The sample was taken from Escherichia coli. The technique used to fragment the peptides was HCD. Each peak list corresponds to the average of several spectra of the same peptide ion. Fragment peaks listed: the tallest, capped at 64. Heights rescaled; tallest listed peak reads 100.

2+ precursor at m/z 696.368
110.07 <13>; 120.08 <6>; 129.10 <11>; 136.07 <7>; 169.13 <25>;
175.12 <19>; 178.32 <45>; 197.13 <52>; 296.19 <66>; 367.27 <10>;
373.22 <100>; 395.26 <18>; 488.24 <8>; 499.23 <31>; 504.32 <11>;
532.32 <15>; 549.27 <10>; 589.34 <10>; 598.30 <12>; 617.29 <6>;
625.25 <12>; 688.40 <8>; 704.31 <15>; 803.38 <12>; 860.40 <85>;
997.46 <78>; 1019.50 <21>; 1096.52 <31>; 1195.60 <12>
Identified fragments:
175.12,y1
373.22,y3
488.24,y4
617.29,y5
704.31,y6
803.38,y7
860.40,y8
997.46,y9
499.23,y9++
1096.52,y10
1195.60,y11
598.30,y11++
197.13,b2
296.19,b3
395.26,b4
532.32,b5
589.34,b6
688.40,b7
1019.50,b10
169.13,a2
367.27,a4
504.32,a5
110.07,immonium H
Candidates, best first: {"PVVVHGVSEDPTR": "99%"}
Modifications: none | Elemental formula: C60H98N18O20 | Calculated mass: 1390.7205 Da | Explained intensity: 88% | Taxon: Escherichia coli | Order not fixed by the main ion series: P1-V2, P11-T12